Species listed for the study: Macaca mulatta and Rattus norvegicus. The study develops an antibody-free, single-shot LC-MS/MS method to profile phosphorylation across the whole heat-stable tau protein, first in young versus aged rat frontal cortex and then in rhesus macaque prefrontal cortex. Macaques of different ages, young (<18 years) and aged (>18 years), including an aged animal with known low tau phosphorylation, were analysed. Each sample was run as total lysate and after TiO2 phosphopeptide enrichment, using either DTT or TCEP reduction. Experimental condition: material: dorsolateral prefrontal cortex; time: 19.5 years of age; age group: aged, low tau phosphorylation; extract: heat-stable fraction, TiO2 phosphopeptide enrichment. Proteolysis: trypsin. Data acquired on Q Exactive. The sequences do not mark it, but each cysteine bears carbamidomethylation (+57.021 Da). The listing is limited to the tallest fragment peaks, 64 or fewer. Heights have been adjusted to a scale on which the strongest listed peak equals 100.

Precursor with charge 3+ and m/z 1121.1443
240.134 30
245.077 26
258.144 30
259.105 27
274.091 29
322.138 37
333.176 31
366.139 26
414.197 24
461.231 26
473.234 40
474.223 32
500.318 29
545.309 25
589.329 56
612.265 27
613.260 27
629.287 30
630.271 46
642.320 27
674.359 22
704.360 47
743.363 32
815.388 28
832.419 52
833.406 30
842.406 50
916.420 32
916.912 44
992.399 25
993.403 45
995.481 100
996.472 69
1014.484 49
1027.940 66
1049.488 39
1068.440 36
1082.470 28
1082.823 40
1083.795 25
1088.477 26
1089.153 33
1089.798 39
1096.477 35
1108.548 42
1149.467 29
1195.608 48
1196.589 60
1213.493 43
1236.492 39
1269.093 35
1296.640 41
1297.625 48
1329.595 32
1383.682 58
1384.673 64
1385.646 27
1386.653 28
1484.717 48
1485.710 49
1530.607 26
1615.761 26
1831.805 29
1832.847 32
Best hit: SEKQSS[Phospho]PDQVS[Phospho]PVSEMTSTSLYQDKQEGK at M+1, 55% or SEKQS[Phospho]SPDQVS[Phospho]PVSEMTSTSLYQDKQEGK at M+1, 20% or SEKQS[Phospho]SPDQ[Deamidated]VS[Phospho]PVSEMTSTSLYQDKQEGK, 15%
Explained peaks (best match): {"y_8": 995.48, "y_12 isotope": 1384.67, "y_12": 1383.68, "y_5": 589.33, "y_7": 832.42, "y_18²⁺": 1014.48, "y_13 isotope": 1485.71, "y_10": 1195.61, "y_13": 1484.72, "y_6": 704.36, "y_9": 1108.55, "y_11": 1296.64, "b_4": 473.23, "y_16²⁺": 916.42, "y_3": 333.18, "b_6-H3PO4": 629.29, "b_10-NH3": 1149.47, "y_16": 1831.81, "y_7-NH3": 815.39, "y_14": 1615.76, "y_4": 461.23}